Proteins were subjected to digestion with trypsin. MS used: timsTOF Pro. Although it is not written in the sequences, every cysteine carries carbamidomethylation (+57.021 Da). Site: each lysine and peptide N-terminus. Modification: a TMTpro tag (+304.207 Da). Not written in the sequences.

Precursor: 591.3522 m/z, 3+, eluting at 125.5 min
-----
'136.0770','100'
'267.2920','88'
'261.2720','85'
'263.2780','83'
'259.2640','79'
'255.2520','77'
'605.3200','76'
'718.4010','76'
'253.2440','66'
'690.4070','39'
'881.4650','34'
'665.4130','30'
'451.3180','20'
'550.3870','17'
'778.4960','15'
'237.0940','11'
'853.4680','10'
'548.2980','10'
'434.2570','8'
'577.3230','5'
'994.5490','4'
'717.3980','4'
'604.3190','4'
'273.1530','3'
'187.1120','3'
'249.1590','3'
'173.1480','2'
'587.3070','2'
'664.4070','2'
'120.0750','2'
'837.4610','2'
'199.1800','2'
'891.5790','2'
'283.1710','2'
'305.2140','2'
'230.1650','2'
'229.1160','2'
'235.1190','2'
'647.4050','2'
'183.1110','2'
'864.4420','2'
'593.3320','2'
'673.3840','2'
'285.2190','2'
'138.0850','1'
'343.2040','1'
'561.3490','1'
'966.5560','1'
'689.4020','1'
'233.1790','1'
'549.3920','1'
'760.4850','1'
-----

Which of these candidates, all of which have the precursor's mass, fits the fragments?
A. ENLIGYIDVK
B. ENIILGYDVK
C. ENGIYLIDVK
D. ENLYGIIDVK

ENGIYLIDVK, option C.

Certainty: firm, 99%
Labelled peaks: imm. Y at 136.0770, b3 at 605.3200, b4 at 718.4010, a4 at 690.4070, b5 at 881.4650, y3 at 665.4130, y1 at 451.3180, y2 at 550.3870, y4 at 778.4960, a5 at 853.4680, b2 at 548.2980, b1 at 434.2570, a3 at 577.3230, b6 at 994.5490, b3-18 at 587.3070, y5 at 891.5790, intact tag at 305.2140, ID internal at 229.1160, y3-18 at 647.4050, b5-17 at 864.4420, a6 at 966.5560, y4-18 at 760.4850